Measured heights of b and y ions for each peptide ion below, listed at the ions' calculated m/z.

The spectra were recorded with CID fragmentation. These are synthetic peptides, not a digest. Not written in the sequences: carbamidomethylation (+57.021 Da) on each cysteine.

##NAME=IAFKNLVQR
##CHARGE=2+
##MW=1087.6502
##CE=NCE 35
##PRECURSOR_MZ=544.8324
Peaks
- 629.373 ... 100.0 (y5)
- 452.772 ... 99.9 (y7 2+)
- 488.290 ... 60.5 (y8 2+)
- 757.468 ... 28.9 (y6)
- 515.330 ... 21.6 (y4)
- 904.536 ... 19.8 (y7)
- 402.246 ... 17.3 (y3)
- 379.238 ... 16.2 (y6 2+)
- 303.178 ... 8.4 (y2)
- 574.335 ... 6.1 (b5)
- 175.119 ... 5.5 (y1)
- 185.128 ... 5.5 (b2)
- 332.197 ... 4.5 (b3)
- 687.419 ... 4.3 (b6)
- 786.487 ... 3.9 (b7)
- 914.546 ... 3.5 (b8)
- 460.292 ... 3.4 (b4)
- 975.573 ... 2.5 (y8)
- 457.777 ... 1.2 (b8 2+)
- 393.747 ... 0.5 (b7 2+)
- 315.190 ... 0.4 (y5 2+)
- 258.169 ... 0.2 (y4 2+)
- 344.213 ... 0.2 (b6 2+)
- 230.650 ... 0.1 (b4 2+)
//

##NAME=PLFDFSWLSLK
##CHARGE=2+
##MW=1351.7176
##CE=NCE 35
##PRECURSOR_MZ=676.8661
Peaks
- 1142.588 ... 100.0 (y9)
- 880.493 ... 39.1 (y7)
- 473.239 ... 29.0 (b4)
- 995.520 ... 28.1 (y8)
- 733.424 ... 22.4 (y6)
- 646.392 ... 17.2 (y5)
- 460.313 ... 12.1 (y4)
- 620.308 ... 10.3 (b5)
- 347.229 ... 9.2 (y3)
- 1255.672 ... 9.1 (y10)
- 211.144 ... 8.4 (b2)
- 1006.503 ... 7.8 (b8)
- 707.340 ... 5.8 (b6)
- 358.213 ... 5.3 (b3)
- 260.197 ... 4.4 (y2)
- 893.419 ... 3.7 (b7)
- 1093.535 ... 2.5 (b9)
- 628.340 ... 2.3 (y10 2+)
- 1206.619 ... 1.9 (b10)
- 571.798 ... 1.0 (y9 2+)
- 498.263 ... 0.9 (y8 2+)
- 367.216 ... 0.1 (y6 2+)
//

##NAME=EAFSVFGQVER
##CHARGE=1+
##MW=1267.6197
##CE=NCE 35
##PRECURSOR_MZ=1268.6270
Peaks
- 1139.584 ... 100.0 (y10)
- 921.479 ... 12.1 (y8)
- 1068.547 ... 9.3 (y9)
- 588.310 ... 9.2 (y5)
- 834.447 ... 8.1 (y7)
- 735.378 ... 7.6 (y6)
- 965.473 ... 4.5 (b9)
- 1094.515 ... 2.9 (b10)
- 531.289 ... 2.8 (y4)
- 866.404 ... 2.6 (b8)
- 534.256 ... 2.3 (b5)
- 681.324 ... 1.9 (b6)
- 403.230 ... 1.7 (y3)
- 738.346 ... 1.1 (b7)
- 435.187 ... 1.1 (b4)
//

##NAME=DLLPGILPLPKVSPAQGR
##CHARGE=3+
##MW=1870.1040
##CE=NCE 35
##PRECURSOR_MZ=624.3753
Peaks
- 765.462 ... 100.0 (y15 2+)
- 342.202 ... 8.3 (b3)
- 229.118 ... 5.3 (b2)
- 631.883 ... 1.7 (y12 2+)
- 575.341 ... 1.3 (y11 2+)
- 716.935 ... 1.3 (y14 2+)
- 609.361 ... 0.9 (b6)
- 688.425 ... 0.8 (y13 2+)
- 496.277 ... 0.3 (b5)
- 615.321 ... 0.3 (y6)
- 672.419 ... 0.3 (b13 2+)
- 722.445 ... 0.3 (b7)
- 470.272 ... 0.2 (y9 2+)
- 439.255 ... 0.2 (b4)
- 528.289 ... 0.2 (y5)
- 526.814 ... 0.1 (y10 2+)
- 939.537 ... 0.1 (y9)
- 421.746 ... 0.1 (y8 2+)
- 714.389 ... 0.1 (y7)
- 756.463 ... 0.1 (b15 2+)
- 842.484 ... 0.1 (y8)
- 720.945 ... 0.1 (b14 2+)
- 932.582 ... 0.1 (b9)
- 820.493 ... 0.1 (b16 2+)
- 819.497 ... 0.1 (b8)
- 264.648 ... 0.1 (y5 2+)
- 1149.674 ... 0.1 (y11)
- 232.140 ... 0.1 (y2)
- 308.164 ... 0.1 (y6 2+)
- 357.698 ... 0.1 (y7 2+)
//

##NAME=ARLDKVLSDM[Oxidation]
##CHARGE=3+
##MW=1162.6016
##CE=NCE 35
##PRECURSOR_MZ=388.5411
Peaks
- 398.756 ... 100.0 (b7 2+)
- 499.785 ... 75.5 (b9 2+)
- 368.112 ... 34.6 (y3)
- 166.053 ... 15.2 (y1)
- 442.272 ... 13.7 (b8 2+)
- 456.257 ... 10.1 (b4)
- 342.214 ... 9.2 (b6 2+)
- 281.080 ... 7.5 (y2)
- 584.352 ... 5.6 (b5)
- 481.196 ... 4.1 (y4)
- 292.679 ... 3.9 (b5 2+)
- 341.230 ... 2.8 (b3)
- 228.146 ... 2.0 (b2)
- 580.265 ... 1.2 (y5)
- 683.420 ... 0.4 (b6)
- 468.739 ... 0.4 (y8 2+)
- 171.118 ... 0.3 (b3 2+)
- 708.360 ... 0.2 (y6)
- 796.504 ... 0.1 (b7)
//

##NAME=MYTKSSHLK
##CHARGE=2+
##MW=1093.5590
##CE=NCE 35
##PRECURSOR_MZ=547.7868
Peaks
- 800.462 ... 100.0 (y7)
- 571.320 ... 50.5 (y5)
- 948.461 ... 50.2 (b8)
- 400.735 ... 43.6 (y7 2+)
- 482.267 ... 36.4 (y8 2+)
- 699.415 ... 33.7 (y6)
- 484.288 ... 25.2 (y4)
- 835.377 ... 24.7 (b7)
- 396.159 ... 17.9 (b3)
- 474.734 ... 17.0 (b8 2+)
- 963.526 ... 16.9 (y8)
- 295.111 ... 15.2 (b2)
- 524.254 ... 13.8 (b4)
- 260.197 ... 10.6 (y2)
- 397.256 ... 9.6 (y3)
- 418.192 ... 5.9 (b7 2+)
- 611.286 ... 5.7 (b5)
- 350.211 ... 4.6 (y6 2+)
- 698.318 ... 4.5 (b6)
- 306.147 ... 1.1 (b5 2+)
- 286.164 ... 0.7 (y5 2+)
//